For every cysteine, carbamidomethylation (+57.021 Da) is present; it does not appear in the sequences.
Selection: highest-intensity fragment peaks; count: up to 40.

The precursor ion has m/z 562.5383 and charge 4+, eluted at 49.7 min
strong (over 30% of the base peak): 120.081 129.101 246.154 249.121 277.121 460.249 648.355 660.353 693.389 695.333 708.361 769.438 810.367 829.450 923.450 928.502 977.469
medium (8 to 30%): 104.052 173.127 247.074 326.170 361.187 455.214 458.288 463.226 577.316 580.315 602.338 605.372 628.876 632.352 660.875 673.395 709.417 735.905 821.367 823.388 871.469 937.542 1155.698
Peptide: MDSTANEIETVKVHSFPTLK
Probability: 90%
PTMs: none
Elemental formula: C98H159N25O33S
Monoisotopic mass: 2246.1253 Da
Intensity explained: 23%
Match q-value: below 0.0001
Peaks accounted for:
m/z 120.081: Imm-F
m/z 693.389: y12 2+
m/z 129.101: y1-H2O
m/z 829.450: y7
m/z 104.052: Imm-M
m/z 247.074: b2
m/z 1155.698: y10
m/z 605.372: y5
m/z 628.876: y11 2+
m/z 871.469: y15 2+

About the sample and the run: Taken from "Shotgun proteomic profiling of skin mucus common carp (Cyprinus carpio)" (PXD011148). Source species: Cyprinus carpio. Mucus solubilized in urea/thiourea/CHAPS lysis buffer, sonicated; 1D SDS-PAGE, silver staining, in-gel trypsin digestion; nano-LC on a 25 cm PepMap C18 column, TripleTOF 5600+ with IDA library runs and SWATH quantification. Experimental condition: material: skin mucus; treatment: Ichthyophthirius multifiliis exposure by cohabitation; time: 1 day post-exposure; group: exposed 1 day. The proteins underwent trypsin digestion. Mass spectrometer: TripleTOF 5600.